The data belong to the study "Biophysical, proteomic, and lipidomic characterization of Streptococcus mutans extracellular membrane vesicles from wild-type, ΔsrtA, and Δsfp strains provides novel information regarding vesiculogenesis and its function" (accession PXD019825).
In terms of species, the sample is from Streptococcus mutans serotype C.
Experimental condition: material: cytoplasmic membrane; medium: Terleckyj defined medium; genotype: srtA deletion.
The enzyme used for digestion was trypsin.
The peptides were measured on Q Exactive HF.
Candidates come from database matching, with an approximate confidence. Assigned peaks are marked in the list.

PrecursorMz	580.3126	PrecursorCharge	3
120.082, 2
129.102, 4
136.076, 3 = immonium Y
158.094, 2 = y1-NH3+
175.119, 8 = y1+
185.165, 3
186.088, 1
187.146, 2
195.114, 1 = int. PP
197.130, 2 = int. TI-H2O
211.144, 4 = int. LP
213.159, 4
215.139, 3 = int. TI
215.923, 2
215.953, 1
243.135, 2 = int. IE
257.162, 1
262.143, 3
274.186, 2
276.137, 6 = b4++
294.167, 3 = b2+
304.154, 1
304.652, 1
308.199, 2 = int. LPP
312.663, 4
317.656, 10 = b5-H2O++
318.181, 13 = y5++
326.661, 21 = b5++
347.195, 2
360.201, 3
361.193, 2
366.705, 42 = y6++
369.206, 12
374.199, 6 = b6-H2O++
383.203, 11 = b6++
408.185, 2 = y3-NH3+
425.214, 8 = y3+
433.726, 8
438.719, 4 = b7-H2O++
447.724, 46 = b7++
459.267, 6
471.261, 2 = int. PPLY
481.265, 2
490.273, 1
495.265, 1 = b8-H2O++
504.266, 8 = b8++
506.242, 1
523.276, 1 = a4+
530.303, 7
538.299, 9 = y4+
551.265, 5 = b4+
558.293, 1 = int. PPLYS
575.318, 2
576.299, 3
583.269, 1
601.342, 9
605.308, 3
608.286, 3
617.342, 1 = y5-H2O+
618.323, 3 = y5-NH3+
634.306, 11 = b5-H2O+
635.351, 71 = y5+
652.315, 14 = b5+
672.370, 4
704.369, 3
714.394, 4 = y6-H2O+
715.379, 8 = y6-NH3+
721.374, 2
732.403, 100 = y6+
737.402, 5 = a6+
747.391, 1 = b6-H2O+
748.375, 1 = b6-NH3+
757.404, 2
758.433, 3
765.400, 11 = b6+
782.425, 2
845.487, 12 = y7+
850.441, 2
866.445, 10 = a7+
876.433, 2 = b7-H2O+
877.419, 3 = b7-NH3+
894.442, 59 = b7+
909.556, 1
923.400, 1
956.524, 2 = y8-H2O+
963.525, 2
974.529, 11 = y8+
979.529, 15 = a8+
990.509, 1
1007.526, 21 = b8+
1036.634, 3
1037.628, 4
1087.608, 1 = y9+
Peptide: HRQETIELPPLYSR (prob. 99%)
PTMs: none; Theoretical neutral mass: 1737.9162 Da; Mass error: -0.1 ppm; Share of listed intensity explained: 82%; Bonds covered: 10 of 13; Source protein: Dihydroxy-acid dehydratase (ilvD, Q8DRT7); Position in protein: 528-541; Protein's organism: Streptococcus mutans; Neutral mass: 1737.916 Da; Residues the ladder does not order: H1-R2, Q3-E4, Y12-S13